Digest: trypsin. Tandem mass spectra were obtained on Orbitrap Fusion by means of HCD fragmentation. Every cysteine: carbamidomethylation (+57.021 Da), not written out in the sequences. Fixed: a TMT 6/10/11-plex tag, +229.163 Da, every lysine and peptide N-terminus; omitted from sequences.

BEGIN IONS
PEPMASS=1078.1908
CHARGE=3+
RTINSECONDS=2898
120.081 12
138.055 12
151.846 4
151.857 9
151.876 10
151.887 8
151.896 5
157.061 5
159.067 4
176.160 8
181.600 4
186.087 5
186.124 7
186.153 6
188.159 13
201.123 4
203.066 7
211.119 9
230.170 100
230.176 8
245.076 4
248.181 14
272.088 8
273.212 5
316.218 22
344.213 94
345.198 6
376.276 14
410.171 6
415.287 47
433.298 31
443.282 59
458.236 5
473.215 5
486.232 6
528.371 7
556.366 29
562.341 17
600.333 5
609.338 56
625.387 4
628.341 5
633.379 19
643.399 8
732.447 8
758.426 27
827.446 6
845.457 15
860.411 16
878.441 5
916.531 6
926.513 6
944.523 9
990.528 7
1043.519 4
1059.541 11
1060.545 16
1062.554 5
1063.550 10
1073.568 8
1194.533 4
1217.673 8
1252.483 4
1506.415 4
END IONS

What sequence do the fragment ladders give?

Neutral mass 3231.551 Da (precursor m/z 1078.1908, 3+).

y ladder from the C-terminus, baseline water + proton = 19.018:
y1 376.276: +357.258 = K(+229.16)
y2 433.298: +57.022 = G
y3 562.341: +129.043 = E
y4 633.379: +71.038 = A
y5 732.447: +99.068 = V
y7 990.528: +258.081 = perhaps E + E
y9 1217.673: +227.145 = a gap (could be A + R, or L/I + N, or Q + V, in either order)
End of the y ladder to MH+: 2014.88 = a stretch that the mass alone does not identify

b series, N-terminal end first, starting from the mass of a proton (1.007):
b1 344.213: +343.206 = N with the terminal +229.16
b2 443.282: +99.069 = V
b3 556.366: +113.084 = L/I
b4 643.399: +87.033 = S
b5 758.426: +115.027 = D
b6 845.457: +87.031 = S
b7 944.523: +99.066 = V
b8 1073.568: +129.045 = E

b 1073.568 plus y 1217.673 differs from the neutral mass plus two protons by 942.32 = a stretch that the mass alone does not identify

That gives NVLSDSVE[gap 942.32][gap 227.145][gap 258.081]VAEGK; these steps do not settle the rest. Read L as L or I.

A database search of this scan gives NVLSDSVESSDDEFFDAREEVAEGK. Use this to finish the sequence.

SSDDEFFD weighs 942.324, for the gap of 942.32.
AR weighs 227.138, for the gap of 227.145.
EE weighs 258.085, for the gap of 258.081.
Peptide mass: 3231.546 Da (calculated).

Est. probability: 0.99
Annotation:
ion	m/z
imm(F)	120.081
int(LS)	201.123
int(SD)	203.066
cleaved tag	230.170
int(DE)	245.076
a1	316.218
b1	344.213
y1	376.276
int(FFD)	410.171
a2	415.287
y2	433.298
b2	443.282
int(AREE)	486.232
a3	528.371
b3	556.366
y3	562.341
y9-H2O^2+	600.333
y9^2+	609.338
b4-H2O	625.387
y4	633.379
b4	643.399
y5	732.447
b5	758.426
b6-H2O	827.446
b6	845.457
y13^2+	878.441
a7	916.531
b7-H2O	926.513
b7	944.523
y7	990.528
b8	1073.568
y9	1217.673